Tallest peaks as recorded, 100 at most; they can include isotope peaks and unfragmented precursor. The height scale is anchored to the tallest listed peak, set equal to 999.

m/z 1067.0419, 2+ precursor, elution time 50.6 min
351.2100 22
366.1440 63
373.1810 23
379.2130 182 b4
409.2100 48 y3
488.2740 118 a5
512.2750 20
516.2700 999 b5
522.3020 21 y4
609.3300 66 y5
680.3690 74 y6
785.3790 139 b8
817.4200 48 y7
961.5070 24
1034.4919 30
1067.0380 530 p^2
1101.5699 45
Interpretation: VAAHHPGDFTPSVHASLDKF
Confidence in the match: very likely, 90%
Elemental formula: C97H141N27O28
Error: +11.9 ppm
Cleavages seen: 8 of 19
Precursor neutral mass: 2132.069 Da
Residues whose order the peaks leave open: V1-H4, P6-D8, F9-V13, D18-F20

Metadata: This one is from Camelus dromedarius. Conditions of this sample: run type: fraction series; material: supraoptic nucleus; setting: winter; extract: aqueous 2,5-dihydroxybenzoic acid extract, C18 HPLC fraction. The peptides were not produced by a protease digestion step. The data come from impact HD.